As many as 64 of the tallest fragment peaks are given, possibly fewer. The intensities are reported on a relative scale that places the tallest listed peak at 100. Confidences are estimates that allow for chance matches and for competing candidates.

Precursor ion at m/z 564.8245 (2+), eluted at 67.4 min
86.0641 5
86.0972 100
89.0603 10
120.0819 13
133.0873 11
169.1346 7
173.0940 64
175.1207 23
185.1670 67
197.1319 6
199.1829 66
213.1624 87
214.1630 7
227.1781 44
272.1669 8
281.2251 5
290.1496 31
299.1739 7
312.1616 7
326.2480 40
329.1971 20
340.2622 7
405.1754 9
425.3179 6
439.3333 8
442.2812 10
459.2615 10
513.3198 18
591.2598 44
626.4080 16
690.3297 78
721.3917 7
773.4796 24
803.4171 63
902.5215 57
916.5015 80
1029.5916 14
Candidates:
  VLLLVWDDR (confidence 0.75)
  VILLVWDDR (confidence 0.25)
Mass alone cannot separate the I and L versions.
Neutral mass: 1127.634 Da
Peak identities for the leading candidate:
86.0972,imm(L/I)
175.1207,y1
185.1670,a2
199.1829,int(LL-CO)
213.1624,b2
227.1781,int(LL)
290.1496,y2
326.2480,b3
340.2622,int(LLL)
405.1754,y3
439.3333,b4
591.2598,y4
690.3297,y5
803.4171,y6
916.5015,y7
1029.5916,y8

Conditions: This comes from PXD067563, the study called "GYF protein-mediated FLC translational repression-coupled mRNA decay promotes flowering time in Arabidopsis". organism=Arabidopsis thaliana. Sample conditions: material: seedlings; time: 1 week old; genotype: gyf-1 complemented with pGYF1-GYF1-GFP; treatment: GFP-Trap pull-down; extract: GFP-Trap immunoprecipitate, on-bead digest. The digestion used trypsin. These are HCD spectra acquired on Orbitrap Eclipse.